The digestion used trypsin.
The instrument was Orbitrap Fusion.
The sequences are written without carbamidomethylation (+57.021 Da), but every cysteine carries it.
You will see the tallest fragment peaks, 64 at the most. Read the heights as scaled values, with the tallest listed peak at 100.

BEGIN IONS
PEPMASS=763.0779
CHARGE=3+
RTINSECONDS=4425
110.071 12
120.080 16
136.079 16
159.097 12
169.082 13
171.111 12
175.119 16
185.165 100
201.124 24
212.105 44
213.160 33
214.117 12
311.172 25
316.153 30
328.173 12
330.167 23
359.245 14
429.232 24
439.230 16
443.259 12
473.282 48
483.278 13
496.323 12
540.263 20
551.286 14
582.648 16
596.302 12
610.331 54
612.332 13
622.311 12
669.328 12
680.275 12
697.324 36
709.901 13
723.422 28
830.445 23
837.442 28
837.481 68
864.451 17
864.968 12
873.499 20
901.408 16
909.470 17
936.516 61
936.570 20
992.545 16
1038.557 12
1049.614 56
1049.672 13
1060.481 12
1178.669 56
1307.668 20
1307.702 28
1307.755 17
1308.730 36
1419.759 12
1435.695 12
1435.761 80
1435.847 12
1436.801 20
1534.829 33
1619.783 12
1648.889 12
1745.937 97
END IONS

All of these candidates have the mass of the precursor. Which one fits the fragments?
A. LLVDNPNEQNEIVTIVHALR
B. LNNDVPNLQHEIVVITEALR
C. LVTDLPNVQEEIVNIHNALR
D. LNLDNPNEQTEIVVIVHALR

The answer is LVTDLPNVQEEIVNIHNALR, option C. Per candidate, the matched b and y ions number 2 for A, 2 for B, 15 for C and 2 for D.

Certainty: 99%
Assignments: 110.071 imm H; 175.119 y1; 185.165 a2; 201.124 internal VT; 212.105 internal PN; 213.160 b2; 214.117 internal NV; 311.172 internal PNV; 316.153 internal VTD; 330.167 internal TDL; 359.245 y3; 429.232 b4; 439.230 internal PNVQ; 473.282 y4; 610.331 y5; 723.422 y6; 837.481 y7; 864.451 y15-H2O^2+; 864.968 y15-NH3^2+; 1049.614 y9; 1178.669 y10; 1307.702 y11; 1435.761 y12; 1534.829 y13; 1648.889 y14; 1745.937 y15